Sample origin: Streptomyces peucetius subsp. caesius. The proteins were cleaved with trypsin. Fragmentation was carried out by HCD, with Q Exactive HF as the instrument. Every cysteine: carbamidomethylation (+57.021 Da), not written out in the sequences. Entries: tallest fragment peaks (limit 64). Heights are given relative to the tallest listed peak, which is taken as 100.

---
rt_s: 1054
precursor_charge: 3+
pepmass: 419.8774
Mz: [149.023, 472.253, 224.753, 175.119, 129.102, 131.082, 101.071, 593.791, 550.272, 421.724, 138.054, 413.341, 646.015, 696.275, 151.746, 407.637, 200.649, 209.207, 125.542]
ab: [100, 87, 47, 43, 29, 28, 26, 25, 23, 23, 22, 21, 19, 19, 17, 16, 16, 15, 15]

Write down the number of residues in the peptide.
Residues: 11.

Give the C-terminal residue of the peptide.
The residue is arginine (R).

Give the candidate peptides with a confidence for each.
ASQEVRDPAER
Confidence: near certain

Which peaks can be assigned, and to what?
{"175.119": "y1", "472.253": "y4", "421.724": "y7^2+", "550.272": "y9^2+", "593.791": "y10^2+", "131.082": "a2", "101.071": "immonium Q"}

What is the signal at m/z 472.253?
Peak at m/z 472.253, assigned y4: the last 4 residues (PAER), charge 1+.

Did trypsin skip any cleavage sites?
1: after R6.

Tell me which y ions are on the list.
y1, y4, y7, y9 and y10.